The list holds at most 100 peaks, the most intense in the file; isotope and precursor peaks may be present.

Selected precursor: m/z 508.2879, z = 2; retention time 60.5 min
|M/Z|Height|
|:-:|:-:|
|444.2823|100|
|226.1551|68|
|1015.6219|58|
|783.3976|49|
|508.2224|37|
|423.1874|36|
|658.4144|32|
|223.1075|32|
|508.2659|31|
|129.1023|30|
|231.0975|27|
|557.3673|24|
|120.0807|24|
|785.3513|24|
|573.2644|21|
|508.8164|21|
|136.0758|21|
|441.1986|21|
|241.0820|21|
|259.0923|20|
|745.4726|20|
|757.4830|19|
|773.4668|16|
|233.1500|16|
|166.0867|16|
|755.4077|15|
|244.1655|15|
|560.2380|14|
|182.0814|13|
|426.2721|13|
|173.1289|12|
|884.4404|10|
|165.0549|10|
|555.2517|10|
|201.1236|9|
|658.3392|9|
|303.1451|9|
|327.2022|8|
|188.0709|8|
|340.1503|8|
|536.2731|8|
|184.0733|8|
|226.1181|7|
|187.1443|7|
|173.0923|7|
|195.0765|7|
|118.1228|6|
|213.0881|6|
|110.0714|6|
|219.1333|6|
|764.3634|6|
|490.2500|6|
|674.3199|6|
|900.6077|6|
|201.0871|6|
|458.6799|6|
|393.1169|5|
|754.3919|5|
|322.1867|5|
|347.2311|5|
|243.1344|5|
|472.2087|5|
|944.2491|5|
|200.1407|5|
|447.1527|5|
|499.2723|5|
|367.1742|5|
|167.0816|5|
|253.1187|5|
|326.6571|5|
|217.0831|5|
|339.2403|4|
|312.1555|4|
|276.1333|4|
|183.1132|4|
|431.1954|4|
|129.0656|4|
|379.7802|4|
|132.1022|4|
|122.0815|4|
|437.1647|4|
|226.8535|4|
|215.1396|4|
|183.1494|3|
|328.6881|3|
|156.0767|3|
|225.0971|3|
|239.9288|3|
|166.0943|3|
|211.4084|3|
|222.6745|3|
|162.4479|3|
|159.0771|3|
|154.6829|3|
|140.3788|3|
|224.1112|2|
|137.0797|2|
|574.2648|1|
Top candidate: EEVTLPKTV (almost certain)
Elemental formula: C45H78N10O16
Backbone bonds with an ion: 6 of 8
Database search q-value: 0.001
Protein match: SWI/SNF complex subunit SMARCC2 (SMARCC2, Q8TAQ2)
Species: Homo sapiens
Precursor neutral mass: 1014.561 Da
Order not shown by the fragments: T8-V9
Interpreted peaks:
201.12  y2-18
219.13  y2
231.10  a2
241.08  b2-18
259.09  b2
327.20  internal-PKT
339.24  internal-LPK
340.15  b3-18
347.23  y3
426.27  y4-18
441.20  b4-18
444.28  y4
557.37  y5
658.41  y6
757.48  y7

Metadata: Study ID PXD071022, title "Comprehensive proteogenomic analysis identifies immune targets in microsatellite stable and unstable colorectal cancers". Sample origin: Homo sapiens. The analysis was done without digesting the sample with a protease. Spectrometer: Orbitrap Ascend.